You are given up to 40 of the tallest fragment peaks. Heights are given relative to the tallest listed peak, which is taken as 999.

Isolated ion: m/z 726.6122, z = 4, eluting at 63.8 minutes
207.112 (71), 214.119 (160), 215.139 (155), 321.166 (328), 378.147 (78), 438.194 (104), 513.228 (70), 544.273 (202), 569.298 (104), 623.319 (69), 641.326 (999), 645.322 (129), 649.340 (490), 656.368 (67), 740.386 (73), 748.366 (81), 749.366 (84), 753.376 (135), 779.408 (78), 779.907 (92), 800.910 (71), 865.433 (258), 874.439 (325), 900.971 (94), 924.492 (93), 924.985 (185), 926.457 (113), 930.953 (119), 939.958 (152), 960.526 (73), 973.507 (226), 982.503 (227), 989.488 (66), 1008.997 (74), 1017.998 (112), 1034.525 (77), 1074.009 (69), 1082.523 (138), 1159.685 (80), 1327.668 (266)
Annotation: 544.273 (y5) | 641.326 (y6 +P) | 321.166 (y6++) | 926.457 (y9 +GEV) | 753.376 (b13++) | 874.439 (b15++ +IE) | 939.958 (b16++ +M) | 989.488 (b17++ +V) | 1017.998 (b18++ +G) | 1082.523 (b19++ +E) | 623.319 (y6-H2O) | 800.910 (b14-H2O++) | 865.433 (b15-H2O++) | 930.953 (b16-H2O++) | 1008.997 (b18-H2O++) | 1074.009 (b19-NH3++) | 215.139 (a2)
Likeliest peptide: EIGLEQVLHGEHYIEMVGEVPPQDGK
Confidence: probable, 90%
Alternative assignments: none found
Calculated monoisotopic mass: 2902.4171 Da; Precursor error: +0.9 ppm; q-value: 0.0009; Organism: Psylliodes chrysocephalus; Observed mass: 2902.420 Da

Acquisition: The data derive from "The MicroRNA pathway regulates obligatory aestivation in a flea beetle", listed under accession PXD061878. organism=Psylliodes chrysocephalus. Recorded for this sample: material: whole body, adult females (pool of 4). Digestion protease: trypsin. Recorded with HCD fragmentation (instrument: Q Exactive).